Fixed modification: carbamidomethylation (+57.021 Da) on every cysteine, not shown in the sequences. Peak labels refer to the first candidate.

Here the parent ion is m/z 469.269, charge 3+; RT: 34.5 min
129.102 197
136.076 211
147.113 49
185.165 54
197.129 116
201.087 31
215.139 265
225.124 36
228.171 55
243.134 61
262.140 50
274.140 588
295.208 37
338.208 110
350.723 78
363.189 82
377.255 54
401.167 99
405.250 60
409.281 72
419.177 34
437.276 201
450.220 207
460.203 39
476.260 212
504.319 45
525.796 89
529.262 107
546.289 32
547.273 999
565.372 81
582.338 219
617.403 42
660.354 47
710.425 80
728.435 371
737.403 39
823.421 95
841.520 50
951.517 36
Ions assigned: y5 (547.273) | y5++ (274.140) | b6-H2O (728.435) | a2 (215.139) | y10++ (582.338) | y8++ (476.260) | imm Y (136.076) | y4 (450.220) | b4-H2O (437.276) | y1-H2O (129.102) | b3-H2O (338.208) | y5-H2O (529.262) | internal PSTD (401.167) | y7 (823.421) | y9++ (525.796) | y3 (363.189) | b5-H2O (565.372) | b2 (243.134) | internal KYL (405.250) | internal VK (228.171) | b7-H2O (841.520) | y2 (262.140) | y1 (147.113) | y6 (660.354) | internal LVKY (504.319) | y8 (951.517) | b2-H2O (225.124)
Hits: {"EILVKYLPSTDK": "99%"}
Modifications: none; Elemental formula: C65H108N14O20; Calculated monoisotopic mass: 1404.7864 Da; Explained intensity: 87%

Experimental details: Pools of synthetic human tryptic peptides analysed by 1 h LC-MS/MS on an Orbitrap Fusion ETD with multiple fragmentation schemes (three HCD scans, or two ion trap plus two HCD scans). Recorded for this sample: run type: standard. Peptide fragmentation: HCD. The sample consists of synthetic peptides.